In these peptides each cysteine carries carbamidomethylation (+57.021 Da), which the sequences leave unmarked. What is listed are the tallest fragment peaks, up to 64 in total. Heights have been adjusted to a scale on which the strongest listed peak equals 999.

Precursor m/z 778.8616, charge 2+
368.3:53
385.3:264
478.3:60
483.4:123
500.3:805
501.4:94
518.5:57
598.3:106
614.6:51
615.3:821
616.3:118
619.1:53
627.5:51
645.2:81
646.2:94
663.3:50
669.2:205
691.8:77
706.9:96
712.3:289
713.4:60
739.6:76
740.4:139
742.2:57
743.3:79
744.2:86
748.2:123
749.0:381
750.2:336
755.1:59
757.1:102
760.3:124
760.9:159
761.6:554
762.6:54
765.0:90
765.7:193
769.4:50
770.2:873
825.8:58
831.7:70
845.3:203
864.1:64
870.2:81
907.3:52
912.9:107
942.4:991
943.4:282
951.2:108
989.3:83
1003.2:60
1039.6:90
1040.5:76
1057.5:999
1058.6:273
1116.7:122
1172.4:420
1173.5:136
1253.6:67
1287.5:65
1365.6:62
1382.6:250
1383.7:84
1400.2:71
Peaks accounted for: y6 (712.3); y8 +TE (942.4); y9 +D (1057.5); y10 +D (1172.4); y11 +D (1287.5); b3 +RLD (385.3); b4 +D (500.3); b5 +D (615.3); b7 +TE (845.3); b11 (1253.6); b12 +E (1382.6); y9-H2O (1039.6); b3-NH3 (368.3); b4-NH3 (483.4); b5-NH3 (598.3); b12-NH3 (1365.6); prec-H2O++ (770.2); b4 13C (501.4); b5 13C (616.3); y6 13C (713.4); y8 13C (943.4); y9 13C (1058.6); y10 13C (1173.5); b12 13C (1383.7)
Assignment: RLDDDTESLAHER, 99%
Modified residues: none
Chemical formula: C62H101N21O26
Error: -9.0 ppm
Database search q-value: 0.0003
Order not fixed by the main ion series: R1-L2, T6-E7, S8-H11

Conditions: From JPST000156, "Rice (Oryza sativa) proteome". The analysed material came from Oryza sativa. Recorded for this sample: material: undifferentiated cultured cells; extract: tryptic digest; fraction: IEF fraction 1. Digest: trypsin. Acquisition was done on LTQ Orbitrap. Low-resolution MS/MS; allow 0.5 m/z on fragment masses.